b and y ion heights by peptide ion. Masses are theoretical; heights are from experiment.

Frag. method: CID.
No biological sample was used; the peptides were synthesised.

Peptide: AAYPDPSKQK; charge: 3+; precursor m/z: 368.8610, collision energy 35
pic 143.081 / 7 = b(2)
pic 294.179 / 15 = y(5)++
pic 306.145 / 5 = b(3)
pic 351.693 / 1 = y(6)++
pic 400.219 / 21 = y(7)++
pic 481.751 / 100 = y(8)++
pic 517.269 / 8 = y(9)++
pic 518.225 / 7 = b(5)
pic 587.351 / 2 = y(5)

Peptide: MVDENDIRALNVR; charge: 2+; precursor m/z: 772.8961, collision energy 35
pic 274.187 / 2 = y(2)
pic 346.143 / 2 = b(3)
pic 364.730 / 2 = y(6)++
pic 388.230 / 4 = y(3)
pic 421.272 / 95 = y(7)++
pic 475.186 / 2 = b(4)
pic 478.785 / 3 = y(8)++
pic 501.314 / 6 = y(4)
pic 535.807 / 23 = y(9)++
pic 572.352 / 19 = y(5)
pic 579.285 / 1 = b(10)++
pic 589.229 / 3 = b(5)
pic 600.328 / 100 = y(10)++
pic 636.306 / 1 = b(11)++
pic 657.842 / 5 = y(11)++
pic 685.840 / 4 = b(12)++
pic 704.256 / 10 = b(6)
pic 707.376 / 3 = y(12)++
pic 728.453 / 5 = y(6)
pic 841.537 / 20 = y(7)
pic 956.564 / 2 = y(8)
pic 973.441 / 6 = b(8)
pic 1044.478 / 2 = b(9)
pic 1157.562 / 4 = b(10)
pic 1271.605 / 6 = b(11)
pic 1370.673 / 7 = b(12)

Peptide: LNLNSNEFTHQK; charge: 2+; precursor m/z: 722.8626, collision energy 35
pic 228.134 / 29 = b(2)
pic 275.171 / 14 = y(2)
pic 341.218 / 17 = b(3)
pic 395.198 / 3 = y(6)++
pic 412.230 / 29 = y(3)
pic 455.261 / 11 = b(4)
pic 495.736 / 6 = y(8)++
pic 513.278 / 43 = y(4)
pic 542.293 / 9 = b(5)
pic 552.757 / 17 = y(9)++
pic 585.781 / 3 = b(10)++
pic 609.299 / 100 = y(10)++
pic 649.810 / 17 = b(11)++
pic 656.336 / 6 = b(6)
pic 660.346 / 57 = y(5)
pic 666.321 / 74 = y(11)++
pic 785.379 / 9 = b(7)
pic 789.389 / 26 = y(6)
pic 903.432 / 40 = y(7)
pic 932.447 / 9 = b(8)
pic 990.464 / 83 = y(8)
pic 1033.495 / 20 = b(9)
pic 1104.507 / 86 = y(9)
pic 1170.554 / 37 = b(10)
pic 1217.591 / 31 = y(10)
pic 1298.612 / 20 = b(11)

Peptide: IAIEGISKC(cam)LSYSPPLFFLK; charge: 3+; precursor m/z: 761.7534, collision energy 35
pic 260.197 / 2 = y(2)
pic 298.213 / 2 = b(3)
pic 382.739 / 3 = y(6)++
pic 407.265 / 4 = y(3)
pic 427.255 / 5 = b(4)
pic 431.265 / 37 = y(7)++
pic 474.781 / 10 = y(8)++
pic 484.277 / 6 = b(5)
pic 486.763 / 5 = b(9)++
pic 543.305 / 6 = b(10)++
pic 554.334 / 4 = y(4)
pic 556.313 / 8 = y(9)++
pic 586.821 / 12 = b(11)++
pic 597.361 / 24 = b(6)
pic 599.829 / 4 = y(10)++
pic 656.371 / 6 = y(11)++
pic 667.418 / 3 = y(5)
pic 668.352 / 10 = b(12)++
pic 684.393 / 8 = b(7)
pic 711.869 / 50 = b(13)++
pic 736.386 / 4 = y(12)++
pic 764.471 / 2 = y(6)
pic 800.434 / 6 = y(13)++
pic 808.921 / 1 = b(15)++
pic 812.488 / 4 = b(8)
pic 843.950 / 11 = y(14)++
pic 861.523 / 100 = y(7)
pic 865.463 / 3 = b(16)++
pic 900.492 / 4 = y(15)++
pic 929.003 / 19 = y(16)++
pic 938.997 / 3 = b(17)++
pic 948.555 / 50 = y(8)
pic 972.518 / 8 = b(9)
pic 993.524 / 15 = y(17)++
pic 1012.532 / 9 = b(18)++
pic 1050.066 / 10 = y(18)++
pic 1069.074 / 6 = b(19)++
pic 1085.602 / 10 = b(10)
pic 1111.619 / 18 = y(9)
pic 1172.634 / 11 = b(11)
pic 1198.651 / 10 = y(10)
pic 1335.698 / 5 = b(12)
pic 1422.730 / 9 = b(13)

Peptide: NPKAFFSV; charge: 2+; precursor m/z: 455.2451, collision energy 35
pic 205.118 / 68 = y(2)
pic 206.121 / 5 = b(4)++
pic 212.103 / 6 = b(2)
pic 340.198 / 10 = b(3)
pic 352.187 / 30 = y(3)
pic 353.190 / 7 = b(6)++
pic 396.706 / 67 = b(7)++
pic 398.224 / 60 = y(7)++
pic 411.235 / 24 = b(4)
pic 499.255 / 13 = y(4)
pic 558.303 / 28 = b(5)
pic 570.292 / 10 = y(5)
pic 698.387 / 13 = y(6)
pic 705.372 / 100 = b(6)
pic 792.404 / 87 = b(7)
pic 795.440 / 4 = y(7)

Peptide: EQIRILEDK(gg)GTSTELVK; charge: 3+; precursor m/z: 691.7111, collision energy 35
pic 244.658 / 3 = y(4)++
pic 246.181 / 4 = y(2)
pic 258.108 / 6 = b(2)
pic 295.181 / 2 = y(5)++
pic 338.697 / 2 = y(6)++
pic 359.265 / 8 = y(3)
pic 371.193 / 2 = b(3)
pic 377.235 / 2 = b(6)++
pic 389.221 / 5 = y(7)++
pic 417.732 / 4 = y(8)++
pic 441.756 / 4 = b(7)++
pic 488.308 / 8 = y(4)
pic 499.269 / 3 = b(8)++
pic 527.294 / 10 = b(4)
pic 538.801 / 60 = y(9)++
pic 589.356 / 17 = y(5)
pic 596.314 / 26 = y(10)++
pic 620.338 / 42 = b(9)++
pic 640.378 / 20 = b(5)
pic 648.849 / 22 = b(10)++
pic 660.836 / 28 = y(11)++
pic 676.388 / 47 = y(6)
pic 717.378 / 9 = y(12)++
pic 753.462 / 30 = b(6)
pic 773.920 / 9 = y(13)++
pic 777.435 / 36 = y(7)
pic 793.413 / 4 = b(13)++
pic 834.457 / 100 = y(8)
pic 851.970 / 27 = y(14)++
pic 882.504 / 31 = b(7)
pic 908.512 / 25 = y(15)++
pic 914.476 / 8 = b(15)++
pic 964.010 / 15 = b(16)++
pic 972.542 / 7 = y(16)++
pic 997.531 / 23 = b(8)
pic 1076.595 / 5 = y(9)
pic 1191.622 / 7 = y(10)
pic 1320.664 / 3 = y(11)

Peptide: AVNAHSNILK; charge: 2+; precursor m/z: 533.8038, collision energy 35
pic 171.113 / 5 = b(2)
pic 260.197 / 8 = y(2)
pic 285.156 / 12 = b(3)
pic 347.667 / 2 = b(7)++
pic 356.193 / 18 = b(4)
pic 373.281 / 3 = y(3)
pic 391.730 / 3 = y(7)++
pic 448.751 / 100 = y(8)++
pic 487.324 / 6 = y(4)
pic 493.252 / 13 = b(5)
pic 498.285 / 14 = y(9)++
pic 574.356 / 30 = y(5)
pic 580.284 / 4 = b(6)
pic 694.327 / 5 = b(7)
pic 711.415 / 41 = y(6)
pic 782.452 / 20 = y(7)
pic 807.411 / 22 = b(8)
pic 896.495 / 26 = y(8)
pic 920.495 / 31 = b(9)

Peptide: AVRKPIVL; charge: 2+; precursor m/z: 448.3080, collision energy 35
pic 171.113 / 5 = b(2)
pic 231.170 / 10 = y(2)
pic 327.214 / 3 = b(3)
pic 333.227 / 9 = b(6)++
pic 382.761 / 100 = b(7)++
pic 412.789 / 1 = y(7)++
pic 441.307 / 2 = y(4)
pic 455.309 / 6 = b(4)
pic 569.402 / 2 = y(5)
pic 665.446 / 29 = b(6)
pic 725.503 / 1 = y(6)
pic 764.514 / 2 = b(7)

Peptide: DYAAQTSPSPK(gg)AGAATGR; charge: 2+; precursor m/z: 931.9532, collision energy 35
pic 279.098 / 3 = b(2)
pic 333.188 / 4 = y(3)
pic 350.135 / 9 = b(3)
pic 404.225 / 7 = y(4)
pic 421.172 / 6 = b(4)
pic 471.759 / 4 = y(9)++
pic 475.262 / 3 = y(5)
pic 515.275 / 1 = y(10)++
pic 532.284 / 16 = y(6)
pic 549.230 / 4 = b(5)
pic 563.802 / 5 = y(11)++
pic 603.321 / 18 = y(7)
pic 607.318 / 3 = y(12)++
pic 630.796 / 1 = b(11)++
pic 650.278 / 10 = b(6)
pic 657.842 / 2 = y(13)++
pic 721.871 / 6 = y(14)++
pic 737.310 / 9 = b(7)
pic 757.390 / 11 = y(15)++
pic 792.908 / 14 = y(16)++
pic 845.459 / 1 = y(8)
pic 921.395 / 2 = b(9)
pic 942.512 / 29 = y(9)
pic 1029.544 / 6 = y(10)
pic 1126.596 / 100 = y(11)
pic 1213.628 / 45 = y(12)
pic 1260.585 / 6 = b(11)
pic 1314.676 / 29 = y(13)
pic 1331.623 / 4 = b(12)
pic 1442.735 / 5 = y(14)
pic 1459.681 / 3 = b(14)
pic 1513.772 / 2 = y(15)
pic 1530.718 / 3 = b(15)
pic 1631.766 / 1 = b(16)

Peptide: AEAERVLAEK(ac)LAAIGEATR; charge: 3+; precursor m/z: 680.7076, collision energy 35
pic 276.167 / 7 = y(2)
pic 347.204 / 4 = y(3)
pic 394.717 / 1 = y(8)++
pic 451.259 / 1 = y(9)++
pic 476.246 / 19 = y(4)
pic 485.254 / 1 = b(9)++
pic 533.268 / 74 = y(5)
pic 536.311 / 2 = y(10)++
pic 557.268 / 1 = b(5)
pic 570.306 / 11 = b(10)++
pic 600.833 / 2 = y(11)++
pic 626.848 / 30 = b(11)++
pic 636.351 / 4 = y(12)++
pic 646.352 / 20 = y(6)
pic 662.367 / 26 = b(12)++
pic 697.886 / 69 = b(13)++
pic 717.389 / 21 = y(7)
pic 754.428 / 100 = b(14)++
pic 769.420 / 5 = b(7)
pic 782.938 / 35 = b(15)++
pic 788.426 / 17 = y(8)
pic 840.457 / 3 = b(8)
pic 847.460 / 12 = b(16)++
pic 882.978 / 33 = b(17)++
pic 901.510 / 3 = y(9)
pic 920.518 / 1 = y(17)++
pic 933.502 / 18 = b(18)++
pic 969.500 / 2 = b(9)
pic 1139.605 / 2 = b(10)

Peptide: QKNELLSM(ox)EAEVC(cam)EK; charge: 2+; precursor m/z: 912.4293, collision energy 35
pic 436.186 / 42 = y(3)
pic 535.254 / 33 = y(4)
pic 664.297 / 25 = y(5)
pic 726.414 / 17 = b(6)
pic 735.334 / 25 = y(6)
pic 813.446 / 17 = b(7)
pic 839.377 / 17 = b(14)++
pic 848.400 / 50 = y(14)++
pic 864.377 / 33 = y(7)
pic 1011.412 / 25 = y(8)
pic 1098.444 / 100 = y(9)
pic 1211.528 / 67 = y(10)
pic 1289.604 / 17 = b(11)
pic 1324.612 / 17 = y(11)
pic 1388.673 / 8 = b(12)
pic 1567.698 / 25 = y(13)

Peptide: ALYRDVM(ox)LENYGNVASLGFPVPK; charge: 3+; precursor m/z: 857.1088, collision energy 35
pic 244.166 / 3 = y(2)
pic 343.234 / 1 = y(3)
pic 440.287 / 12 = y(4)
pic 458.269 / 1 = y(9)++
pic 507.803 / 2 = y(10)++
pic 554.279 / 8 = b(9)++
pic 587.355 / 21 = y(5)
pic 593.335 / 2 = y(12)++
pic 611.300 / 4 = b(10)++
pic 619.320 / 3 = b(5)
pic 644.377 / 37 = y(6)
pic 674.867 / 8 = y(13)++
pic 692.832 / 12 = b(11)++
pic 718.388 / 7 = b(6)
pic 721.343 / 3 = b(12)++
pic 757.461 / 19 = y(7)
pic 778.364 / 9 = b(13)++
pic 827.898 / 61 = b(14)++
pic 844.493 / 39 = y(8)
pic 863.417 / 2 = b(15)++
pic 865.424 / 1 = b(7)
pic 906.933 / 13 = b(16)++
pic 915.530 / 33 = y(9)
pic 963.475 / 31 = b(17)++
pic 976.003 / 3 = y(18)++
pic 978.508 / 7 = b(8)
pic 991.986 / 36 = b(18)++
pic 1014.598 / 7 = y(10)
pic 1033.517 / 4 = y(19)++
pic 1065.520 / 40 = b(19)++
pic 1107.550 / 9 = b(9)
pic 1111.567 / 3 = y(20)++
pic 1114.046 / 5 = b(20)++
pic 1128.641 / 4 = y(11)
pic 1163.580 / 100 = b(21)++
pic 1185.663 / 9 = y(12)
pic 1193.099 / 1 = y(21)++
pic 1212.107 / 2 = b(22)++
pic 1221.593 / 7 = b(10)
pic 1249.641 / 2 = y(22)++
pic 1384.657 / 8 = b(11)
pic 1654.789 / 2 = b(14)

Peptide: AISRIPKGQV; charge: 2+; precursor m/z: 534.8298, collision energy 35
pic 185.128 / 11 = b(2)
pic 246.145 / 16 = y(2)
pic 272.160 / 2 = b(3)
pic 303.166 / 9 = y(3)
pic 383.750 / 5 = b(7)++
pic 399.253 / 5 = y(7)++
pic 412.261 / 9 = b(8)++
pic 428.262 / 76 = b(4)
pic 431.261 / 11 = y(4)
pic 442.769 / 25 = y(8)++
pic 476.290 / 53 = b(9)++
pic 499.311 / 16 = y(9)++
pic 528.314 / 64 = y(5)
pic 541.346 / 60 = b(5)
pic 638.398 / 9 = b(6)
pic 641.398 / 13 = y(6)
pic 766.493 / 100 = b(7)
pic 797.499 / 4 = y(7)
pic 823.515 / 40 = b(8)
pic 884.531 / 42 = y(8)
pic 951.573 / 2 = b(9)

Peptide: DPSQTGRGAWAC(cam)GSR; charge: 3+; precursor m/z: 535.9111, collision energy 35
pic 213.087 / 10 = b(2)
pic 240.105 / 4 = y(4)++
pic 262.151 / 1 = y(2)
pic 275.624 / 5 = y(5)++
pic 300.119 / 8 = b(3)
pic 319.172 / 11 = y(3)
pic 368.663 / 18 = y(6)++
pic 371.678 / 3 = b(7)++
pic 400.188 / 4 = b(8)++
pic 428.178 / 14 = b(4)
pic 432.693 / 1 = y(8)++
pic 435.707 / 24 = b(9)++
pic 479.203 / 36 = y(4)
pic 510.743 / 7 = y(9)++
pic 529.225 / 33 = b(5)
pic 539.254 / 2 = y(10)++
pic 550.240 / 37 = y(5)
pic 564.265 / 29 = b(11)++
pic 589.778 / 100 = y(11)++
pic 644.280 / 12 = b(12)++
pic 653.807 / 61 = y(12)++
pic 672.791 / 2 = b(13)++
pic 697.323 / 94 = y(13)++
pic 716.307 / 3 = b(14)++
pic 736.320 / 29 = y(6)
pic 742.348 / 1 = b(7)
pic 745.849 / 3 = y(14)++
pic 799.369 / 1 = b(8)
pic 807.357 / 1 = y(7)
pic 864.378 / 4 = y(8)
pic 870.406 / 13 = b(9)
pic 1056.486 / 2 = b(10)
pic 1127.523 / 2 = b(11)